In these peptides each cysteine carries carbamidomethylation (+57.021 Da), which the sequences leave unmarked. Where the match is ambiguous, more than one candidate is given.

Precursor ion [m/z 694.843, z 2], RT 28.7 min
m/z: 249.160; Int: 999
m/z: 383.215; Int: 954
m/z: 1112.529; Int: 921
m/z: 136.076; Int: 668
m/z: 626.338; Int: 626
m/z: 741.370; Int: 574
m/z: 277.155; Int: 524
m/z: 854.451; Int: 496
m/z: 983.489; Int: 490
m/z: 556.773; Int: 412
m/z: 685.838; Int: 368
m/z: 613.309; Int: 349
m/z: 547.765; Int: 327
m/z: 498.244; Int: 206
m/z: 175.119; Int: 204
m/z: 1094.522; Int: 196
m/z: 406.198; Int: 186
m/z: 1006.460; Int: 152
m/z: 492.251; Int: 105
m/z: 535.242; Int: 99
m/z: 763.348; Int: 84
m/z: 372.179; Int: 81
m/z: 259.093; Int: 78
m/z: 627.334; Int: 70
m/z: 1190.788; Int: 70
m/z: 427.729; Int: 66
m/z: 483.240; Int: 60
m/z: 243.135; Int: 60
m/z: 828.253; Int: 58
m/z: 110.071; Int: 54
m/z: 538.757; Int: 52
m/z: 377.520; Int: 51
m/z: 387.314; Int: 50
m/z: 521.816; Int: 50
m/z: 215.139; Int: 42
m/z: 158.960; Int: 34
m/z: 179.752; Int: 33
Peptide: YLQ[Deamidated]ELDKDHAR (99%)
Mods: deamidation on Q3 | Elemental formula: C60H93N17O21 | Theoretical neutral mass: 1387.6732 Da | Intensity explained: 95% | Backbone bonds with an ion: 9 of 10 | Measured neutral mass: 1387.671 Da | Order not fixed by the main ion series: H9-A10
Peak labels:
| m/z | ion |
|---|---|
| 175.119 | y1 +R |
| 383.215 | y3 +HA |
| 498.244 | y4 +D |
| 626.338 | y5 +K |
| 741.370 | y6 +D |
| 854.451 | y7 +L |
| 427.729 | y7^2 |
| 983.489 | y8 +E |
| 492.251 | y8^2 |
| 1112.529 | y9 +Q[Deamidated] |
| 556.773 | y9^2 |
| 613.309 | y10^2 +L |
| 277.155 | b2 +YL |
| 406.198 | b3 +Q[Deamidated] |
| 535.242 | b4 +E |
| 763.348 | b6 +LD |
| 1006.460 | b8 +KD |
| 483.240 | y8-H2O^2 |
| 1094.522 | y9-H2O |
| 547.765 | y9-H2O^2 |
| 249.160 | a2 |
| 685.838 | precursor-H2O^2 |
| 215.139 | internal-LQ[Deamidated]-CO |
| 243.135 | internal-LQ[Deamidated] |
| 259.093 | internal-Q[Deamidated]E |
| 372.179 | internal-LQ[Deamidated]E |
| 110.071 | imm. H |
| 136.076 | imm. Y |

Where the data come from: Source organism: Homo sapiens. The sample was digested using trypsin. The fragments were produced by HCD.